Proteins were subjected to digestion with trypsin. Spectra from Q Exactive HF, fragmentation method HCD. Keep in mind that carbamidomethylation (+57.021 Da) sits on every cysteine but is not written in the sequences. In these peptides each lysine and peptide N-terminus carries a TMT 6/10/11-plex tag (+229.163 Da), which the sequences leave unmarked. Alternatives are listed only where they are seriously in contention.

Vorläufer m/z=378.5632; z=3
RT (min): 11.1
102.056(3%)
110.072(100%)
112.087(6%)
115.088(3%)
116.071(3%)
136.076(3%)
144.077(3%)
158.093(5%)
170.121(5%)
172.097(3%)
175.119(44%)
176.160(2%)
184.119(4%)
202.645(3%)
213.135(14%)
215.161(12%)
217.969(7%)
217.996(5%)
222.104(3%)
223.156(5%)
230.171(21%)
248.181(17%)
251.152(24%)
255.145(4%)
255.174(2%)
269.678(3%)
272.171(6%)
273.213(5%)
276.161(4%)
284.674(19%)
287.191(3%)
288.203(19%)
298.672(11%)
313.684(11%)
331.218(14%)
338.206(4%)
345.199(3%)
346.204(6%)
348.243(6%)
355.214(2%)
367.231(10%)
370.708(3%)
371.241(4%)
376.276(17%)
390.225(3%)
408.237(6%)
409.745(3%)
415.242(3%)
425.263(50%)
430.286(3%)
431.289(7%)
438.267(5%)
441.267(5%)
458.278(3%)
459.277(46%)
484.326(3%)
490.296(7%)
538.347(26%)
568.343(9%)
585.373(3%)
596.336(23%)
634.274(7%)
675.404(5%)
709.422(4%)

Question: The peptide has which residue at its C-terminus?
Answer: It is arginine (R).

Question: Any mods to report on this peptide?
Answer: The answer is no.

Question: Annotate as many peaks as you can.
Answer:
110.072: imm(H)
112.087: imm(R-NH3)
158.093: y1-NH3
175.119: y1
213.135: y3^2
223.156: internal-HL-CO
230.171: cleaved tag
251.152: internal-HL
269.678: y4^2
288.203: y2
298.672: b3^2
331.218: b1
338.206: y5^2
355.214: b4^2
408.237: y3-NH3
425.263: y3
441.267: b2-H2O
459.277: b2
538.347: y4
568.343: a3
596.336: b3
675.404: y5
709.422: b4

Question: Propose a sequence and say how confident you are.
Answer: TQHLHLR
Probability correct: 0.99
Lower-ranked matches: none in contention

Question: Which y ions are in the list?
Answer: y1, y2, y3, y4 and y5.

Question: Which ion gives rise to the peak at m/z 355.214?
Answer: It is b4^2 at m/z 355.214: the first 4 residues (TQHL), charge 2+.

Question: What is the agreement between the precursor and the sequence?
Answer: Error in ppm: +0.8 (calculated m/z 378.5629).